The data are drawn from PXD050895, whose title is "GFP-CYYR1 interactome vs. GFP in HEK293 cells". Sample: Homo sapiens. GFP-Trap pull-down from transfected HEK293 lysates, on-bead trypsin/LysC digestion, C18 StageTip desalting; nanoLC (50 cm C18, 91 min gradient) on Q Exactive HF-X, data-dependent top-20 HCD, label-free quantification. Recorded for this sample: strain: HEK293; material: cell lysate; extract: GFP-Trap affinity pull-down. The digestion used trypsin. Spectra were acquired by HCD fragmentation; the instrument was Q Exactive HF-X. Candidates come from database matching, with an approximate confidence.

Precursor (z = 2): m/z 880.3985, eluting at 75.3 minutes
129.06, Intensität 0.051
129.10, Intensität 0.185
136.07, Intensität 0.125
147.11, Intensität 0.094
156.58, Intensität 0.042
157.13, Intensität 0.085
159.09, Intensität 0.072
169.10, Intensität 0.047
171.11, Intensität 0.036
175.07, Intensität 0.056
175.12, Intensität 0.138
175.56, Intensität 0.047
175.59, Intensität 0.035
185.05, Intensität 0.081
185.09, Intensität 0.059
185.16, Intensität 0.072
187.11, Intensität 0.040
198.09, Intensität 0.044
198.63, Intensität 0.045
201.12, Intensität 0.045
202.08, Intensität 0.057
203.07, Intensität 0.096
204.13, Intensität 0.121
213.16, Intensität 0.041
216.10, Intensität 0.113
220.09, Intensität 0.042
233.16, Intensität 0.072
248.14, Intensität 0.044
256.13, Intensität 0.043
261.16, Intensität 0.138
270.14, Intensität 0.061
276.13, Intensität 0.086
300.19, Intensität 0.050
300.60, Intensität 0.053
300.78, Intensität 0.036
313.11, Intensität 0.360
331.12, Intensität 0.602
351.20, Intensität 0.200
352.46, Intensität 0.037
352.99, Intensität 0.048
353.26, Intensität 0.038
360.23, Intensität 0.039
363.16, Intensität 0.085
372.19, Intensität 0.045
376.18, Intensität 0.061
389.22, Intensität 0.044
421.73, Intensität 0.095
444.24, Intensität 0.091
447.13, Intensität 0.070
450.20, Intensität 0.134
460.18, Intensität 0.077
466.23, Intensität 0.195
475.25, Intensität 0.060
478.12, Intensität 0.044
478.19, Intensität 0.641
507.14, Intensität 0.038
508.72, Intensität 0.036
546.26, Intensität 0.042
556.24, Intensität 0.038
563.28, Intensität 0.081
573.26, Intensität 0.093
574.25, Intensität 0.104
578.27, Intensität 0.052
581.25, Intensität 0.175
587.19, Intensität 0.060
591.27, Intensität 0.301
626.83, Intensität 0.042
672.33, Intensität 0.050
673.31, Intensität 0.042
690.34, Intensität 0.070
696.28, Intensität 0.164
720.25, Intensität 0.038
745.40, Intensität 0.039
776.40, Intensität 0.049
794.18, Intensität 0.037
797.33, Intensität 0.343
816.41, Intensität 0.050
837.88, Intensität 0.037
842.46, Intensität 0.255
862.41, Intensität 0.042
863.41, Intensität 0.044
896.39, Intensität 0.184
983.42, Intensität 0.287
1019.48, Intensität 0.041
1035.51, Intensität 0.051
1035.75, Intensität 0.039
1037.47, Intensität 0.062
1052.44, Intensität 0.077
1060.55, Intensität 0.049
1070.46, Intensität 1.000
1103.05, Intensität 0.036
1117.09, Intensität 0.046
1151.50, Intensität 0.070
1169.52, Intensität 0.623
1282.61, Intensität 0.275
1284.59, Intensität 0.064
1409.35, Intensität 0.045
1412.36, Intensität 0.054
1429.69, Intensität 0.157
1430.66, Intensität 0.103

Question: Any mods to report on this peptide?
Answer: No, none.

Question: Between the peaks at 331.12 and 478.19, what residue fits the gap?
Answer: Spacing 147.07 -> phenylalanine (F), residue mass 147.07.

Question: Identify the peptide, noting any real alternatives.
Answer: DSQFLVSSVTDDDFGK
Est. probability: 0.90

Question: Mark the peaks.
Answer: 129.10 y1-H2O, 147.11 y1, 175.07 a2, 185.05 b2-H2O, 185.16 int(LV-CO), 187.11 y2-NH3, 198.09 int(SQ-H2O), 201.12 int(VT), 203.07 b2, 204.13 y2, 213.16 int(LV), 216.10 int(SQ), 233.16 int(FL-CO), 248.14 int(QF-CO), 261.16 int(FL), 276.13 int(QF), 300.19 int(LVS), 313.11 b3-H2O, 331.12 b3, 351.20 y3, 360.23 int(FLV), 363.16 int(SQF), 389.22 int(QFL), 447.13 int(TDDD), 460.18 b4-H2O, 466.23 y4, 478.19 b4, 563.28 a5, 573.26 b5-H2O, 574.25 b5-NH3, 581.25 y5, 591.27 b5, 672.33 b6-H2O, 673.31 b6-NH3, 690.34 b6, 696.28 y6, 797.33 y7, 896.39 y8, 983.42 y9, 1070.46 y10, 1169.52 y11, 1282.61 y12

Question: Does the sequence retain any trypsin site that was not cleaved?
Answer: Zero.